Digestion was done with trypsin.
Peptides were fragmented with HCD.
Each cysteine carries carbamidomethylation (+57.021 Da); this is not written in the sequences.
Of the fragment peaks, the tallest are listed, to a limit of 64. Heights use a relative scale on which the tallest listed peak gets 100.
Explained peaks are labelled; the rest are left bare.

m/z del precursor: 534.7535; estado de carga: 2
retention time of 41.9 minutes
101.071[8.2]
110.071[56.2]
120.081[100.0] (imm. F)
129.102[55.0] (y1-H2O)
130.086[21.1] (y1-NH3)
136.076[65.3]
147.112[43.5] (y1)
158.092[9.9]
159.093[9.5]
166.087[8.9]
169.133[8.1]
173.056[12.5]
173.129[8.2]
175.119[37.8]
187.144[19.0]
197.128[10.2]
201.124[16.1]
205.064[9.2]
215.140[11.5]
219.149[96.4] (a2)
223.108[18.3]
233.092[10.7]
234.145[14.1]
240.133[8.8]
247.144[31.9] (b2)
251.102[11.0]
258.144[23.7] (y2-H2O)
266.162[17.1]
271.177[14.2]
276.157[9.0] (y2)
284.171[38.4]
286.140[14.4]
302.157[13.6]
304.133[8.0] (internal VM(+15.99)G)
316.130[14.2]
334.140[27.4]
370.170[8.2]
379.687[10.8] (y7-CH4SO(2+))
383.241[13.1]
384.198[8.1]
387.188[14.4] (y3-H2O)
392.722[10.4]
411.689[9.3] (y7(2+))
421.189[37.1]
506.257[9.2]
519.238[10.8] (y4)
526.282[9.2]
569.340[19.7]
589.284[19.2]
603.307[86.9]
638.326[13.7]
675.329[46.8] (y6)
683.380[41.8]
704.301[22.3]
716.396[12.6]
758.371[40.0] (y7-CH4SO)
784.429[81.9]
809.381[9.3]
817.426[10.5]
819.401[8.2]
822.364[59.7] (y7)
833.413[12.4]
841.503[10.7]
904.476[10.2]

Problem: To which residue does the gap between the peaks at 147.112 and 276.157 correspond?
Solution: The residue matching the gap of 129.045 is glutamate (E), residue mass 129.043.

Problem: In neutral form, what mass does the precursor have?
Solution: The value is 1067.492 Da, the product of (m/z − 1.00728) and 2.

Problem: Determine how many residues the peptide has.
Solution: 9 residues.

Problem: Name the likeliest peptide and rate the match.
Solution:
* FVM(+15.99)GVNEEK	99%

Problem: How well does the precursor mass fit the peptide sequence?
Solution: The theoretical m/z is 534.7551, which gives an error of -3.1 ppm.

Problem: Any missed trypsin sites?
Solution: Count: 0.

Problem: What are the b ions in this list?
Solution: b2.